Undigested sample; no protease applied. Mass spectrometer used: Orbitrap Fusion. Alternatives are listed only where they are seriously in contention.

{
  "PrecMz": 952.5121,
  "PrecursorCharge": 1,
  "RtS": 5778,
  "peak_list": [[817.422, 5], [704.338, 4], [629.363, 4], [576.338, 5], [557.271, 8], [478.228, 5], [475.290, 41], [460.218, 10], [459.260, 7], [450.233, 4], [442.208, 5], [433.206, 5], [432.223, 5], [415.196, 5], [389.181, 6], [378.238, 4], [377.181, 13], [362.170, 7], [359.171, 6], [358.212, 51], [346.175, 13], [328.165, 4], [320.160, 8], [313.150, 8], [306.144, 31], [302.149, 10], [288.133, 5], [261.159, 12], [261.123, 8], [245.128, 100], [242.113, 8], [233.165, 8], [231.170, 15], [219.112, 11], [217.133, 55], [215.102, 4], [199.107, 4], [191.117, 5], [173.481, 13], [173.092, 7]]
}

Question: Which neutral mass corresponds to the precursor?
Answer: From (m/z − 1.00728) × 1 we get 951.505 Da.

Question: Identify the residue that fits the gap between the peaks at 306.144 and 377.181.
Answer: The separation is 71.037, consistent with alanine (A) at residue mass 71.037.

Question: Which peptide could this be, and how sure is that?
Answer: SAFATPFLV (high)

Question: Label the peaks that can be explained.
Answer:
| m/z | ion |
|---|---|
| 231.17 | y2 |
| 378.24 | y3 |
| 475.29 | y4 |
| 576.34 | y5 |
| 306.14 | b3 |
| 377.18 | b4 |
| 478.23 | b5 |
| 629.36 | y6-H2O |
| 359.17 | b4-H2O |
| 460.22 | b5-H2O |
| 557.27 | b6-H2O |
| 704.34 | b7-H2O |
| 817.42 | b8-H2O |
| 450.23 | a5 |
| 302.15 | internal-FAT-H2O |
| 320.16 | internal-FAT |
| 328.17 | internal-TPF-H2O |
| 346.18 | internal-TPF |
| 358.21 | internal-PFL |
| 459.26 | internal-TPFL |